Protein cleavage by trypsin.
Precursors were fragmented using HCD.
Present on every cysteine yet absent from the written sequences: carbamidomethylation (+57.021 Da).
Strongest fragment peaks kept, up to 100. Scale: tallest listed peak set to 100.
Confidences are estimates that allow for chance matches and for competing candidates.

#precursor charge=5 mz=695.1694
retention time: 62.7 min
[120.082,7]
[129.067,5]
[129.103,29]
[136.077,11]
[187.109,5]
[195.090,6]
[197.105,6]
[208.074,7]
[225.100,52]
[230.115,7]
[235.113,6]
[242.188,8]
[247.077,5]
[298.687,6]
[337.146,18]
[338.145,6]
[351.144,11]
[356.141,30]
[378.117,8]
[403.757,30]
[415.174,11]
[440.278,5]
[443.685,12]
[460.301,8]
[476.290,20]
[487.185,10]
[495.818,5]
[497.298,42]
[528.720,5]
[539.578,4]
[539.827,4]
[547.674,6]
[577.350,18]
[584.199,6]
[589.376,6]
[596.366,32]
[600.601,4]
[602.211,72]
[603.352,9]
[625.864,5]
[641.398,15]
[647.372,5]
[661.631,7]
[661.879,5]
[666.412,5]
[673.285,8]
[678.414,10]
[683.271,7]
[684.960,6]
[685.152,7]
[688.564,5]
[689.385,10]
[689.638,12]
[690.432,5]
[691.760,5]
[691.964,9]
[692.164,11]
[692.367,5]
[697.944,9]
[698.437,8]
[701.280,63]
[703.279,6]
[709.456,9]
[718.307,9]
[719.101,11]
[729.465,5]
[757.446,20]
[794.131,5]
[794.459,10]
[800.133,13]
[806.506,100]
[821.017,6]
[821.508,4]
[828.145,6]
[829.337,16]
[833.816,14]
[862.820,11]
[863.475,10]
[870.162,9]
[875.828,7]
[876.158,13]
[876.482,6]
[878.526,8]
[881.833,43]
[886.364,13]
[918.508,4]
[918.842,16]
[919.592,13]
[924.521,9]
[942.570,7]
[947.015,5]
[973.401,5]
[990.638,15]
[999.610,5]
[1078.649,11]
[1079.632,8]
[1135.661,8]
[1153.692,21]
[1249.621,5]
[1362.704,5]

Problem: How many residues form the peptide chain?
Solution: It contains 31 residues.

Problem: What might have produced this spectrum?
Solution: SHMMDVQGSTQDSAIKDFVLKYALPLVGHRK
Confidence: firm, 99%

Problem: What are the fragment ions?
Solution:
440.278 y3
497.298 y4
596.366 y5
298.687 y5^2
709.456 y6
806.506 y7
403.757 y7^2
919.592 y8
460.301 y8^2
990.638 y9
495.818 y9^2
1153.692 y10
577.350 y10^2
641.398 y11^2
697.944 y12^2
821.017 y14^2
547.674 y14^3
878.526 y15^2
942.570 y16^2
666.412 y17^3
719.101 y19^3
1135.661 y20^2
757.446 y20^3
800.133 y21^3
833.816 y22^3
862.820 y23^3
881.833 y24^3
924.521 y25^3
225.100 b2
356.141 b3
487.185 b4
602.211 b5
701.280 b6
351.144 b6^2
829.337 b7
415.174 b7^2
886.364 b8
443.685 b8^2
973.401 b9
129.103 y1-H2O
584.199 b5-H2O
683.271 b6-H2O
528.720 b10-H2O^2
197.105 a2
673.285 a6
691.760 parent-NH3^5
195.090 int GH
230.115 int TQ
242.188 int IK
247.077 int MD
378.117 int MMD
476.290 int LKYA
120.082 F immonium
136.077 Y immonium
691.964 parent-NH3^5 13C
692.164 parent-NH3^5 13C2
692.367 parent-NH3^5 13C3